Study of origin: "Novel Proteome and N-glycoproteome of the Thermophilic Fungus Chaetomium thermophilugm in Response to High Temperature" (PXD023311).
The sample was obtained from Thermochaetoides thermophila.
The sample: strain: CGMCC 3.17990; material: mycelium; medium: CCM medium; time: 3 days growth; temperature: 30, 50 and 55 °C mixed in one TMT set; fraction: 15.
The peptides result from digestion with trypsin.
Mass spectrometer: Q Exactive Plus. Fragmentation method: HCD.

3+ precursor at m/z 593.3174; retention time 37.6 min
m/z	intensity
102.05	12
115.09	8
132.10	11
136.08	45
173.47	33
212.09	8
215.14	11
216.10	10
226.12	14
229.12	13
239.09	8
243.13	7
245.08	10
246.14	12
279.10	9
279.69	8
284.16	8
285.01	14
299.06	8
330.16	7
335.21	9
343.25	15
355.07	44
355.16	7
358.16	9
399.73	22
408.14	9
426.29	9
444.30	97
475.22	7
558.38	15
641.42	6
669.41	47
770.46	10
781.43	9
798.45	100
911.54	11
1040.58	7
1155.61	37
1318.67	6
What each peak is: 132.10 [y1 +L], 246.14 [y2 +N], 343.25 [b1 +[TMT6plex]-L], 444.30 [b2 +T], 669.41 [b4 +PQ], 798.45 [b5 +E], 911.54 [b6 +I], 1040.58 [b7 +E], 1155.61 [b8 +D], 1318.67 [b9 +Y], 229.12 [y2-NH3], 330.16 [y3-NH3], 426.29 [b2-H2O], 781.43 [b5-NH3], 641.42 [a4], 770.46 [a5], 215.14 [internal-LT], 216.10 [internal-TN], 226.12 [internal-PQ], 243.13 [internal-EI], 245.08 [internal-ED], 279.10 [internal-DY], 355.16 [internal-PQE], 358.16 [internal-IED], 408.14 [internal-EDY], 102.05 [imm E], 136.08 [imm Y]
Candidates:
  [TMT6plex]-LTPQEIEDYLTNL | 99%
Modifications: a TMT 6/10/11-plex tag on the N-terminus
Elemental formula: C77[13C]4H129N16[15N]O27
Theoretical neutral mass: 1776.9348 Da
Matched intensity: 74%
Bond coverage: 10 of 12
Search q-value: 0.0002
From protein: Proteasome subunit alpha type (CTHT_0013890, G0S1K1)
Protein positions: 271-283
Organism: Chaetomium thermophilum
Neutral mass: 1776.930 Da